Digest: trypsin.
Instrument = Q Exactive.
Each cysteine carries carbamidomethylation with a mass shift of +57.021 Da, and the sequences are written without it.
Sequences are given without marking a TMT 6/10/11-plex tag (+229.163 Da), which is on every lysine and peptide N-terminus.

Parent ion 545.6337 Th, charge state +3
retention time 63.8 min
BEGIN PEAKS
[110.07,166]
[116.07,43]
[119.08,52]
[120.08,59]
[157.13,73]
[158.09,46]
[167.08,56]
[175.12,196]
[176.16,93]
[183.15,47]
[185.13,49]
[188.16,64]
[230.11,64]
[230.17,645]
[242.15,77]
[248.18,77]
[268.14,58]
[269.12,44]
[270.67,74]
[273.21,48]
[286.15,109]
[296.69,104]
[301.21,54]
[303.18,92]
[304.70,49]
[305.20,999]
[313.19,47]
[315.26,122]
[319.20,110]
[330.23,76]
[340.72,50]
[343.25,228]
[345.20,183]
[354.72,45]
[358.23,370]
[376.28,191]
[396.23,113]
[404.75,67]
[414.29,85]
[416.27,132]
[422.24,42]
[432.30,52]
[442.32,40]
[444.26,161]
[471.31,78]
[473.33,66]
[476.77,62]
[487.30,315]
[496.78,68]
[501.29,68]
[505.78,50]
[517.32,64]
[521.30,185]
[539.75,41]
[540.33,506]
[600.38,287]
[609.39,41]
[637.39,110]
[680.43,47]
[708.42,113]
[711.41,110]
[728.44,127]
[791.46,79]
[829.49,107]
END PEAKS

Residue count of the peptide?
A total of 12 residues.

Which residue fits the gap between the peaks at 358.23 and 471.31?
The match is leucine or isoleucine (L/I): gap 113.08, residue mass 113.08.

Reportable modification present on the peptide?
Yes, modified as follows: phosphorylation on S3.

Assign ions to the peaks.
175.12 is y1 +R; 303.18 is y2 +Q; 487.30 is y4 +AI; 600.38 is y5 +L; 728.44 is y6 +Q; 829.49 is y7 +T; 358.23 is b1 +Q; 471.31 is b2 +L; 158.09 is y1-NH3; 286.15 is y2-NH3; 711.41 is y6-NH3; 540.33 is b3-H3PO4; 637.39 is b4-H3PO4; 708.42 is b5-H3PO4; 330.23 is a1; 313.19 is internal QLA; 230.17 is tag ion

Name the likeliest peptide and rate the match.
QLS[Phospho]PATQLAIQR [very high]

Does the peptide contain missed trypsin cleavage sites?
No missed cleavages.

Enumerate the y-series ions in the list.
y1, y2, y4, y5, y6 and y7.

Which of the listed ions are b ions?
b1 and b2.